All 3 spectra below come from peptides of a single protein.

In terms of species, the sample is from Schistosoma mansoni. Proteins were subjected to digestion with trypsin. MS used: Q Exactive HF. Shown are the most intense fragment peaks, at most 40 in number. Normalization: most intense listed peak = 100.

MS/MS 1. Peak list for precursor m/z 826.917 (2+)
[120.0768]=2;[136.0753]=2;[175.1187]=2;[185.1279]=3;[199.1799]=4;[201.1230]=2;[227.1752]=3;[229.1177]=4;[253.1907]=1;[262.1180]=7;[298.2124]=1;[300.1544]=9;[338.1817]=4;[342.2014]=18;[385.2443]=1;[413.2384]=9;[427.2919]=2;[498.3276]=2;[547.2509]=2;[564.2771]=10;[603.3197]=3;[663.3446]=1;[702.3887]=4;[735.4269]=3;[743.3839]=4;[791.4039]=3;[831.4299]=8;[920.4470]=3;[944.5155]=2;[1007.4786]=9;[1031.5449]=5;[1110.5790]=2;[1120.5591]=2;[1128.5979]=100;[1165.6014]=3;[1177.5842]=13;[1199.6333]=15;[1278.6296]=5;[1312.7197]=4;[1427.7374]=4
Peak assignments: y1+ at 175.12, y2+ at 338.18, y4+ at 564.28, y5+ at 663.34, y6+ at 791.40, y7+ at 920.45, y8+ at 1007.48, y9+ at 1120.56, y10+ at 1177.58, y11+ at 1278.63, b2+ at 262.12, y4-NH3+ at 547.25, internal LTGL at 385.24, imm Y at 136.08
Call: FNLTGLSEQVPEYR (secure)
Probably co-isolated: LLDLAPSIEVAQQTR, 2+, precursor 827.46. Ions: b2+ at 227.18, b3+ at 342.20, y5+ at 603.32, y6+ at 702.39, y7+ at 831.43, y8+ at 944.52, y9+ at 1031.54, y10+ at 1128.60, y11+ at 1199.63, y12+ at 1312.72, y13+ at 1427.74

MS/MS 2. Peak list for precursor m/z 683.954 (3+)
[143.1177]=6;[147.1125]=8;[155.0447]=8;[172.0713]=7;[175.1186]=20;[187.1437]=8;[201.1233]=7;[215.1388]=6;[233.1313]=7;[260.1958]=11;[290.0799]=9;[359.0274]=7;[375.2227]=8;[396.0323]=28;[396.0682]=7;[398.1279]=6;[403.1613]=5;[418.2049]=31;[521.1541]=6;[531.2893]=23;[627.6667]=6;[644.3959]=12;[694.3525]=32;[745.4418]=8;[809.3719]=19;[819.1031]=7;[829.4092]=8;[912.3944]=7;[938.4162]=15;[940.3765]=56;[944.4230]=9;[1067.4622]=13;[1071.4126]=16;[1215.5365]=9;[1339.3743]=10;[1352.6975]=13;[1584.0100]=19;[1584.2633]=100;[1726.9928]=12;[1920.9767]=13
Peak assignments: y1+ at 175.12, y3+ at 418.20, y4+ at 531.29, y5+ at 694.35, y6+ at 809.37, y7+ at 938.42, y8+ at 1067.46, b2+ at 172.07, b2-NH3+ at 155.04
Call: GNEFFC(+57.02)EVEEDYIQDR (secure)

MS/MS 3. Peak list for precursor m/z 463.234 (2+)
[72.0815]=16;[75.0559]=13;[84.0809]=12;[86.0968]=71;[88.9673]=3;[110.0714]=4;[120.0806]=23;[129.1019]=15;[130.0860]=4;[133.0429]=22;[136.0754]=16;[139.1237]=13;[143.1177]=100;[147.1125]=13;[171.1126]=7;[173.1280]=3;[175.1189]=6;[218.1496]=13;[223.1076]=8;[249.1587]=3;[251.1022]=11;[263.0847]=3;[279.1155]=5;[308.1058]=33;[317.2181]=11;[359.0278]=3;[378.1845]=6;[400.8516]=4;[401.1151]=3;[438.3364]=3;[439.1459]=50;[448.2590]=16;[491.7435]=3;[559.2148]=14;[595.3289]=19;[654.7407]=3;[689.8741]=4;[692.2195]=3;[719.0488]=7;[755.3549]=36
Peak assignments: y1+ at 147.11, y2+ at 218.15, y3+ at 317.22, y4+ at 448.26, y5+ at 595.33, y6+ at 755.35, y6++ at 378.18, b2+ at 171.11, y1-H2O+ at 129.10, y1-NH3+ at 130.09, a2+ at 143.12, internal FM at 279.12, internal C(+57.02)F at 308.11, internal C(+57.02)FM at 439.15, imm V at 72.08, imm K-NH3 at 84.08, imm L/I at 86.10, imm F at 120.08, imm C(cam) at 133.04
Call: GIC(+57.02)FMVAK (secure)

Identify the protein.
Casein kinase II subunit beta (G4VM90).

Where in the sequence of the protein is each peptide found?
GNEFFCEVEEDYIQDR (18-33), FNLTGLSEQVPEYR (34-47), GICFMVAK (91-98).

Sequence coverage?
38 of the 217 residues, or 18%.